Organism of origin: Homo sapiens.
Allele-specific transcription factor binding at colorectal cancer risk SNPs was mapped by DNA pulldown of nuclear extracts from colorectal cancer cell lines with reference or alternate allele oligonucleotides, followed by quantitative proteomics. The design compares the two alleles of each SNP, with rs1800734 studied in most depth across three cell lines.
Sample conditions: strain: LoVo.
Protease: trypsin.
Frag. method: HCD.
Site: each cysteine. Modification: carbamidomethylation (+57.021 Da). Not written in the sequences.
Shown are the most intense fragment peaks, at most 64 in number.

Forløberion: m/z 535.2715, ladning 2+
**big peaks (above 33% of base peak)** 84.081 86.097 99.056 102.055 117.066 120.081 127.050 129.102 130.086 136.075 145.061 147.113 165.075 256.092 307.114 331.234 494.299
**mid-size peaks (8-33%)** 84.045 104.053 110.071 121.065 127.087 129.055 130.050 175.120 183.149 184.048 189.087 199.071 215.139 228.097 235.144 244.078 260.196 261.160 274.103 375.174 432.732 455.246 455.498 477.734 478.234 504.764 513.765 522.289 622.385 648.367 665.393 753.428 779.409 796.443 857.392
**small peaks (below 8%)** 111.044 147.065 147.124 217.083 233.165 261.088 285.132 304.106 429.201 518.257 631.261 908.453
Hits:
1. GSEMK[Carbamyl]YALK	98%
Chemical formula: C46H76N12O15S | Error: +1.0 ppm | Matched intensity: 59% | Protein: Myb-binding protein 1A (MYBBP1A, Q9BQG0) | Taxon: Homo sapiens | Neutral mass: 1068.528 Da | Residues the ladder does not order: G1-S2
Fragment matches: 147.113 (y1 +K) | 260.196 (y2 +L) | 331.234 (y3 +A) | 494.299 (y4 +Y) | 665.393 (y5 +K[Carbamyl]) | 796.443 (y6 +M) | 145.061 (b2 +GS) | 274.103 (b3 +E) | 129.102 (y1-H2O) | 130.086 (y1-NH3) | 648.367 (y5-NH3) | 779.409 (y6-NH3) | 908.453 (y7-NH3) | 127.050 (b2-H2O) | 256.092 (b3-H2O) | 117.066 (a2) | 189.087 (int SE-CO) | 199.071 (int SE-H2O) | 217.083 (int SE) | 261.088 (int EM) | 84.045 (imm(E-H2O)) | 84.081 (imm(K-NH3)) | 86.097 (imm(L/I)) | 102.055 (imm(E)) | 104.053 (imm(M)) | 136.075 (imm(Y))